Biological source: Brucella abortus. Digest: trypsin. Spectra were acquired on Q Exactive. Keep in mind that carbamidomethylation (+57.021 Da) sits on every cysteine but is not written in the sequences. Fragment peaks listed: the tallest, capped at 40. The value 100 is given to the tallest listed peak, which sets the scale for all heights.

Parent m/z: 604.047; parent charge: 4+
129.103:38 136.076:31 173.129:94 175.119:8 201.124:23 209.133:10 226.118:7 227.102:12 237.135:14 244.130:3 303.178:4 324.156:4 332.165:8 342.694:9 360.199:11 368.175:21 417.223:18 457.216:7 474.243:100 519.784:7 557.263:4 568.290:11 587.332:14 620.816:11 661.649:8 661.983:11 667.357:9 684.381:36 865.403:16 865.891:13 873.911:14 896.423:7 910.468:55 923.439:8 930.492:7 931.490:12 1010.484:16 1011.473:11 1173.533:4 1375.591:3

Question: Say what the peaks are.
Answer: 175.119: y(1) +R; 303.178: y(3) +GA; 360.199: y(4) +G; 417.223: y(5) +G; 474.243: y(6) +G; 587.332: y(7) +L; 684.381: y(8) +P; 342.694: y(8) 2+; 910.468: y(10) +PE; 519.784: y(11) 2+ +K; 620.816: y(13) 2+ +SD; 873.911: y(18) 2+; 923.439: y(19) 2+ +V; 661.649: y(20) 3+ +H; 201.124: b(2) +SL; 332.165: b(3) +M; 568.290: b(5) +VH; 667.357: b(6) +V; 896.423: b(9) +GGD; 1010.484: b(10) +N; 1173.533: b(11) +Y; 1375.591: b(13) +SD; 865.403: b(16) 2+ +KPE; 457.216: y(6)-NH3; 173.129: a(2); 227.102: int PE; 237.135: int VH; 244.130: int DK; 324.156: int PEP; 368.175: int MVH; 136.076: immonium Y; 661.983: y(20) 3+ isotope

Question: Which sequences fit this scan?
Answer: SLMVHVGGDNYSDKPEPLGGGGAR, probability 99%

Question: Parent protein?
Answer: Superoxide dismutase [Cu-Zn] (sodC, P15453), residues 143 to 166.

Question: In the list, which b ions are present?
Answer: b2, b3, b5, b6, b9, b10, b11, b13 and b16.